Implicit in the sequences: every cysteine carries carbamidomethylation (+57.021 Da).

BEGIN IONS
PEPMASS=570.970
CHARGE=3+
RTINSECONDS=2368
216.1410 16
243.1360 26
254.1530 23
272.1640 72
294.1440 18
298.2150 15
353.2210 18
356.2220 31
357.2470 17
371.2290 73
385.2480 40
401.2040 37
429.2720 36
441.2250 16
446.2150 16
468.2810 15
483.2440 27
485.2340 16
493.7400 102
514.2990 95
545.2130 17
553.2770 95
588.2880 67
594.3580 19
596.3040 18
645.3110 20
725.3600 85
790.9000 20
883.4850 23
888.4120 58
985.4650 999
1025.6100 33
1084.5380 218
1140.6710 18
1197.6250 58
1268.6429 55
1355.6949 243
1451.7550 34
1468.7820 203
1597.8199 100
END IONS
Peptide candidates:
#1 IQ[+0.9840]ISALVPYHFHER 98%
PTMs: deamidation on Q2
Chemical formula: C80H119N21O21
Monoisotopic mass: 1709.8889 Da
Explained intensity: 83%
Precursor neutral mass: 1709.888 Da
Annotation: 243.14 (b2); 254.15 (int. ISA-H2O); 272.16 (int. ISA); 356.22 (b3); 371.23 (int. SALV); 385.25 (int. ISAL); 401.20 (int. Q[+0.9840]ISA); 441.23 (y3); 514.30 (b5); 588.29 (y4); 725.36 (y5); 790.90 (y13-NH3 2+); 888.41 (y6); 985.47 (y7); 1084.54 (y8); 1197.63 (y9); 1268.64 (y10); 1355.69 (y11); 1451.76 (y12-NH3); 1468.78 (y12); 1597.82 (y13)

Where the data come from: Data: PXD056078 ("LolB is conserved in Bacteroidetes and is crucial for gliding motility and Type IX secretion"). The sample derives from Flavobacterium johnsoniae. Membranes pelleted by ultracentrifugation, inner membrane solubilized with N-lauroylsarcosine; FASP trypsin digestion; nanoElute2 60 min gradient, C18 25 cm column; timsTOF Pro PASEF; PEAKS label-free quantification. Digestion was done with trypsin. Spectra from timsTOF Pro.